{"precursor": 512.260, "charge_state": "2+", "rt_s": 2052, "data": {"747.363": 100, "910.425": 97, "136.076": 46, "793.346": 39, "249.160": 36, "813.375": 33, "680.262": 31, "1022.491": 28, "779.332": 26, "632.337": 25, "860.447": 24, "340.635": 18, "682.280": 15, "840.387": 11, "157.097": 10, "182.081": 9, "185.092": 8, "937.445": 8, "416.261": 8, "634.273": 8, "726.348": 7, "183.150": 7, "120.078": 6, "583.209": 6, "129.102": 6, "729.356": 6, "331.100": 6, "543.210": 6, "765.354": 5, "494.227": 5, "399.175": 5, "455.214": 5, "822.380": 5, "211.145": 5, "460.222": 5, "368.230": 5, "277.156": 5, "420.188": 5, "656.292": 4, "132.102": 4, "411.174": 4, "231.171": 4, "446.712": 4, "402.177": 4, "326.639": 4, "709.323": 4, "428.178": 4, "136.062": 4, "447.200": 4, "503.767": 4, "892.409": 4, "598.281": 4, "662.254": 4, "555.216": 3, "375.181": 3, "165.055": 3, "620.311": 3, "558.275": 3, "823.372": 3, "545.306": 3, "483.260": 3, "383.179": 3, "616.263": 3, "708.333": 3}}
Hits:
1. IPSQDDHVL (99%)
Elemental formula: C44H70N12O16
Intensity explained: 35%
Bonds covered: 8 of 8
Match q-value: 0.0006
Protein match: Trafficking protein particle complex subunit 10 (TRAPPC10, P48553)
Order not fixed by the main ion series: none
Fragment matches: 132.10: y1; 183.15: a2; 211.15: b2; 231.17: y2; 368.23: y3; 428.18: internal PSQD; 446.71: b8^2; 447.20: y8-17^2; 483.26: y4; 598.28: y5; 656.29: b6; 680.26: internal PSQDDH; 708.33: y6-18; 709.32: y6-17; 726.35: y6; 765.35: a7; 793.35: b7; 813.38: y7; 892.41: b8; 910.43: y8

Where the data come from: Sample organism: Homo sapiens. Sample details: strain: C1R.B*35:01; material: B-lymphoblastoid cells; genotype: transfected with HLA-B*35:01; treatment: uninfected; extract: HLA class I peptides immunopurified with W6/32 antibody; fraction: pool 3. Data were acquired on peptides that had not been treated with a protease. MS used: Q Exactive.